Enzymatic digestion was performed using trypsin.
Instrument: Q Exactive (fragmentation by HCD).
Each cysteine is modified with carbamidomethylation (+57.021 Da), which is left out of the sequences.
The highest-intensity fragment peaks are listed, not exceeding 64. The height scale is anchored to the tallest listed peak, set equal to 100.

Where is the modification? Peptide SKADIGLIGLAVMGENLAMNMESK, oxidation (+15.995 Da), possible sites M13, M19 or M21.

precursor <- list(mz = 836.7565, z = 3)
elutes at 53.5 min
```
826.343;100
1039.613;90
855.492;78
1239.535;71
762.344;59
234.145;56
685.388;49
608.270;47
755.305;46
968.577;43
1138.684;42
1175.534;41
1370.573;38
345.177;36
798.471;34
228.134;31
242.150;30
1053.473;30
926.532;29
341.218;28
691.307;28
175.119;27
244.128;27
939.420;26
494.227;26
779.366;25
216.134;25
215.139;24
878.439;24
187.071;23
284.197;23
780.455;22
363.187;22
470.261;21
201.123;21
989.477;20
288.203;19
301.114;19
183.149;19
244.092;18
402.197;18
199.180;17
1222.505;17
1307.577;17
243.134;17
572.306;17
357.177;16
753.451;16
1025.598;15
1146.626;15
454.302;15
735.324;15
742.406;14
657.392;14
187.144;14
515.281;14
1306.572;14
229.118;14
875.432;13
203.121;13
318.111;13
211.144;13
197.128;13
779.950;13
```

The ion evidence from y4+ at 494.227 and y5+ at 608.270 matches a modified M19 and not a modification on M21. Ion(s) y6+ at 755.305, y7+ at 826.343 and y11+ at 1239.535: match for M19, no match for M13. The modification is placed on M19, which gives SKADIGLIGLAVMGENLAM[Oxidation]NMESK.

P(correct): 0.99
Peaks accounted for: 234.145 is y2+, 363.187 is y3+, 494.227 is y4+, 608.270 is y5+, 755.305 is y6+, 826.343 is y7+, 939.420 is y8+, 1053.473 is y9+, 1239.535 is y11+, 1370.573 is y12+, 735.324 is y13++, 216.134 is b2+, 402.197 is b4+, 515.281 is b5+, 572.306 is b6+, 685.388 is b7+, 798.471 is b8+, 855.492 is b9+, 968.577 is b10+, 1039.613 is b11+, 1138.684 is b12+, 345.177 is y3-H2O+, 691.307 is y6-CH4SO+, 762.344 is y7-CH4SO+, 875.432 is y8-CH4SO+, 989.477 is y9-CH4SO+, 1175.534 is y11-CH4SO+, 1222.505 is y11-NH3+, 1306.572 is y12-CH4SO+, 780.455 is b8-H2O+, 657.392 is a7+, 187.071 is internal-AD, 201.123 is internal-DI-CO, 228.134 is internal-NL, 229.118 is internal-DI, 242.150 is internal-GLA, 244.092 is internal-EN, 284.197 is internal-IGL, 301.114 is internal-GEN, 318.111 is internal-MGE, 341.218 is internal-GLIG, 357.177 is internal-ENL, 1307.577 is y12-CH4SO+ 13C